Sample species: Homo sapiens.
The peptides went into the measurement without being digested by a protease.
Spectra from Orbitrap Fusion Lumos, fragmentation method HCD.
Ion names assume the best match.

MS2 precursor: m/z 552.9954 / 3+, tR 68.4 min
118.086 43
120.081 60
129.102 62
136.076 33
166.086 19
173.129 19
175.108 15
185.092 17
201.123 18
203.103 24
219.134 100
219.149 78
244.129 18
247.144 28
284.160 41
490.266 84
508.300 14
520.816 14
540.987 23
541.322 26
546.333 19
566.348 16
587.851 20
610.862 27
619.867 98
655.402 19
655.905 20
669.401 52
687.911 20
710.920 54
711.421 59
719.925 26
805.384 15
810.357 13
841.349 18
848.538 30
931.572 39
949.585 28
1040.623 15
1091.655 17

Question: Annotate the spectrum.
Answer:
118.086	y1
120.081	immonium F
175.108	int TT-28
185.092	int TT-18
201.123	y2-18
203.103	int TT
219.134	y2
219.149	a2
244.129	int KD
247.144	b2
490.266	b4
520.816	b9^2
610.862	b11-18^2
619.867	b11^2
669.401	b12^2
710.920	b13-18^2
711.421	b13-18^2 M+1
719.925	b13^2
1040.623	b9

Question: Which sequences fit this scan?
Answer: FVKDPALRLPTVTTV
Certainty: almost certain

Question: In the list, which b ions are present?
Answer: b2, b4, b9, b11, b12 and b13.

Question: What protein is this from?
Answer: Alanine--glyoxylate aminotransferase (AGXT, P21549), residues 310 to 324.